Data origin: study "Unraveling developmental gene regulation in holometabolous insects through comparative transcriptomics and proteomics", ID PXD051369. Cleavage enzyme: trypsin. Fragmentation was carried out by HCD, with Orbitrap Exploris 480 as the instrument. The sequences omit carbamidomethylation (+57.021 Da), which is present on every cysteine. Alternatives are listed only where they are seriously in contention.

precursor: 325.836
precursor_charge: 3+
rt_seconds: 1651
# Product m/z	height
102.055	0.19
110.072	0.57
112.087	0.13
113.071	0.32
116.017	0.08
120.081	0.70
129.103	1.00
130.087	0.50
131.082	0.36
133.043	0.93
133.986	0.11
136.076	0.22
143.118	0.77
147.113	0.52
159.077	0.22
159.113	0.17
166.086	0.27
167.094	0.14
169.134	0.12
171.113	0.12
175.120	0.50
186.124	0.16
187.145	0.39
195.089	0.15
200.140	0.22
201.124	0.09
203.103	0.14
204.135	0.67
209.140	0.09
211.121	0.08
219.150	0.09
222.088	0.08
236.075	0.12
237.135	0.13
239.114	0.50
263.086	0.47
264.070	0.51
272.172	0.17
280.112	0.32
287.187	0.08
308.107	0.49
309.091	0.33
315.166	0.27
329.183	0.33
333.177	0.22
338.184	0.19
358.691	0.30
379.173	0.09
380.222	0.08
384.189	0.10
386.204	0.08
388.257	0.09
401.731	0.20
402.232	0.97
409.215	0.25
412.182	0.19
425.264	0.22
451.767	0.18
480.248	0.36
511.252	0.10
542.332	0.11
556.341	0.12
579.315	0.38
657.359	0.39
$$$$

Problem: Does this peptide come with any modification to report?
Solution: The answer is no.

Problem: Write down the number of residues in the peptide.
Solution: Its length is 9 residues.

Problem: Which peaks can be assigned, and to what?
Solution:
ion	m/z
y(1) +K	147.113
y(2) +G	204.135
y(3) +E	333.177
y(3)++	167.094
y(4) +F	480.248
y(5) +V	579.315
y(6)++ +H	358.691
y(7)++ +T	409.215
b(2) +GT	159.077
y(1)-H2O	129.103
y(1)-NH3	130.087
y(2)-H2O	186.124
y(3)-H2O	315.166
b(4)-H2O	379.173
a(2)	131.082
int(THV)	338.184
immonium E	102.055
immonium H	110.072
immonium F	120.081

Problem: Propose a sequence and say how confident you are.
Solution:
1. GTTHVFEGK, probability 99%

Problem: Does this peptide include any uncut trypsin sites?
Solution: None were missed.